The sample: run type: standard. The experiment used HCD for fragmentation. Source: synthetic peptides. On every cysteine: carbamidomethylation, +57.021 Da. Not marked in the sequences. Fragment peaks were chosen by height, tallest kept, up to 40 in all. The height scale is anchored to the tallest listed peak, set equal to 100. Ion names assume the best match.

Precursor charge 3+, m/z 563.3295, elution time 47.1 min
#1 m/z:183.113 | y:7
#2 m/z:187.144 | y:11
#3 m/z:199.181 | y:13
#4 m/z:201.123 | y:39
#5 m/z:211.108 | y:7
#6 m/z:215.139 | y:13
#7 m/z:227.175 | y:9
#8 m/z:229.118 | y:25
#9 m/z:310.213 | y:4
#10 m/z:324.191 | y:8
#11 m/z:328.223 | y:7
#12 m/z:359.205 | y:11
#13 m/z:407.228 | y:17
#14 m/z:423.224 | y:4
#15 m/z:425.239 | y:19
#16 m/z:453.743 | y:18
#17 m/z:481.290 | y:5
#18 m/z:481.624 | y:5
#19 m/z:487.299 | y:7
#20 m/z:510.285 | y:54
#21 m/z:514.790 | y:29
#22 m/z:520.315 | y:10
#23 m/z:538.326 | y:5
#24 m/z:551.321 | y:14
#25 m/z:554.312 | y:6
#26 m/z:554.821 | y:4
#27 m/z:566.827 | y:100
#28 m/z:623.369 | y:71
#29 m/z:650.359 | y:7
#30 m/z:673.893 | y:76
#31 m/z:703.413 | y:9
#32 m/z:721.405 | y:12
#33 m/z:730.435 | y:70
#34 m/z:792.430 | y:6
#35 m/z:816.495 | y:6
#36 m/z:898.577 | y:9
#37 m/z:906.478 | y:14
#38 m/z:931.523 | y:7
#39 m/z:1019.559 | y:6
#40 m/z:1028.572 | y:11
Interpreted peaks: {"566.827": "y10(2+)", "673.893": "y12(2+)", "623.369": "y11(2+)", "730.435": "y13(2+)", "510.285": "y9(2+)", "201.123": "a2", "229.118": "b2", "425.239": "b4-H2O", "453.743": "y8(2+)", "906.478": "y8", "215.139": "int(LT)", "199.181": "int(LL-CO)", "721.405": "y6", "359.205": "y3", "187.144": "int(LT-CO)", "520.315": "y14(3+)", "227.175": "int(LL)", "324.191": "b3-H2O", "487.299": "y4", "650.359": "y5", "328.223": "int(LTL)", "211.108": "b2-H2O", "1019.559": "y9", "792.430": "y7", "538.326": "b5-H2O", "310.213": "int(LTL-H2O)"}
Sequence: EVLTLLINAAYKPSR, near certain, 99%
Chemical formula: C77H130N20O22 | Precursor error: -0.1 ppm | Bond coverage: 12 of 14